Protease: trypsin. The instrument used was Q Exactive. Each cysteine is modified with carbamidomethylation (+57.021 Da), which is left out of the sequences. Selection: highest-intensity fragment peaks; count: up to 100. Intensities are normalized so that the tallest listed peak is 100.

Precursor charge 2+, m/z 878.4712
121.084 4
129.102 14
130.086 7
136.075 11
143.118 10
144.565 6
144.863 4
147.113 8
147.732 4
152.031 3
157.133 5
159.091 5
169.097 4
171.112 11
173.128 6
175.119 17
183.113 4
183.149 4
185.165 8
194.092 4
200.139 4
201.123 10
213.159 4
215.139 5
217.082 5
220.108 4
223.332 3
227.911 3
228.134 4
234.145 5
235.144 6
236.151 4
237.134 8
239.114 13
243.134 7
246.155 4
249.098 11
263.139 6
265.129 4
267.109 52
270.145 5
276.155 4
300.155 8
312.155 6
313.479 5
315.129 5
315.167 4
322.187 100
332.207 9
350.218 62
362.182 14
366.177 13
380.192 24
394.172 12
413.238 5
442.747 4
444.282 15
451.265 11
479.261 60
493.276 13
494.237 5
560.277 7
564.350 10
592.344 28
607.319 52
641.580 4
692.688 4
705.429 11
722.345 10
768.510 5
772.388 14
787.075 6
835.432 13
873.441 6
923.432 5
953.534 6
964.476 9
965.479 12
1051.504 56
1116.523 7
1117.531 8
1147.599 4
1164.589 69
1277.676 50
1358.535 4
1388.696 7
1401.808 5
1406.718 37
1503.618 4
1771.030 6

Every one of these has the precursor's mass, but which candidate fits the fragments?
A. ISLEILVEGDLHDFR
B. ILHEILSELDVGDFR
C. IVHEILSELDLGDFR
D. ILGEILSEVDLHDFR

IVHEILSELDLGDFR, choice C.

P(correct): 99%
Annotated peaks: 322.187 is y2, 1164.589 is y10, 350.218 is b3, 479.261 is b4, 1051.504 is y9, 607.319 is y5, 267.109 is int(HE), 1277.676 is y11, 1406.718 is y12, 592.344 is b5, 380.192 is int(HEI), 175.119 is y1, 362.182 is int(HEI-H2O), 772.388 is y13^2, 239.114 is int(HE-CO), 493.276 is int(HEIL), 366.177 is int(VHE), 835.432 is y7, 249.098 is int(HE-H2O), 451.265 is a4, 171.112 is int(LG), 705.429 is b6, 564.350 is a5, 722.345 is y6, 143.118 is int(LG-CO), 201.123 is int(LS), 332.207 is b3-H2O, 964.476 is y8, 185.165 is a2, 237.134 is int(VH), 243.134 is int(EI), 1388.696 is y12-H2O, 173.128 is int(LS-CO), 217.082 is int(SE), 215.139 is int(EI-CO), 494.237 is y4, 213.159 is b2, 183.113 is int(LS-H2O)